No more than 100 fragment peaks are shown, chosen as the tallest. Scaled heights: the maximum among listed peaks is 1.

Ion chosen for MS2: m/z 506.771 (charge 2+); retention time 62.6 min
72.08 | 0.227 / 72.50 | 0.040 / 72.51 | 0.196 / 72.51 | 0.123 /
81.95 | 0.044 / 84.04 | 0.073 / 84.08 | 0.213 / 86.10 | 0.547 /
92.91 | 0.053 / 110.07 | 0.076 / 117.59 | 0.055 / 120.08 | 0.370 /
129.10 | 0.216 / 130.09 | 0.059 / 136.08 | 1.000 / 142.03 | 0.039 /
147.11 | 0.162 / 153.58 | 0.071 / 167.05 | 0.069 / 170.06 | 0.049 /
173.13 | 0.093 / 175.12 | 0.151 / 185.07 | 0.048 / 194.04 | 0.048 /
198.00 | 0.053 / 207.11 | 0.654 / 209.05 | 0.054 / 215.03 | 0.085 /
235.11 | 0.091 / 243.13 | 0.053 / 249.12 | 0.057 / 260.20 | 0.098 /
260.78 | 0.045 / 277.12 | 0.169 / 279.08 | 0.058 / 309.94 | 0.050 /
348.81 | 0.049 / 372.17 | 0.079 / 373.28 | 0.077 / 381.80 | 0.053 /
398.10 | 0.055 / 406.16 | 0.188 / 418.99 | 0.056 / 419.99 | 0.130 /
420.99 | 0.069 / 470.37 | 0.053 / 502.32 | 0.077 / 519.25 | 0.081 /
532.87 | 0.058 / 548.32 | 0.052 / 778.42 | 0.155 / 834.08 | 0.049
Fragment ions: 147.11 -> y1, 260.20 -> y2, 373.28 -> y3, 502.32 -> y4, 778.42 -> y6, 235.11 -> b2, 129.10 -> y1-H2O, 130.09 -> y1-NH3, 207.11 -> a2, 243.13 -> internal-EL, 249.12 -> internal-FE-CO, 277.12 -> internal-FE, 372.17 -> internal-EEL, 406.16 -> internal-FEE, 519.25 -> internal-FEEL, 84.04 -> E-H2O immonium, 84.08 -> K-NH3 immonium, 86.10 -> L/I immonium, 120.08 -> F immonium, 136.08 -> Y immonium
Likeliest peptide: AYFEELIK
How sure: confident
Other contenders: none found
Formula: C49H73N9O14
Share of listed intensity explained: 65%
Bonds covered: 5 of 7
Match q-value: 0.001
Protein match: Phytoene synthase (crtB, A0A0K2GA75)
Position in protein: 98-105
Taxon: Nitrospira moscoviensis
Stretches of unproven order: A1-Y2, F3-E4

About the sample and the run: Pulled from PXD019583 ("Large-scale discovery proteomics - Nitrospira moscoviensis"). Sample source (organism): Nitrospira moscoviensis. The sample: run type: fraction series; strain: M-1; genome: NZ_CP011801.1; material: cells; medium: NOB mineral salts medium with nitrite; setting: membrane bioreactor, steady state; extract: soluble protein fraction, high pH reversed-phase fractionated; fraction: high pH fraction 3. Digestion enzyme: trypsin. Measurements were performed with Q Exactive as the instrument.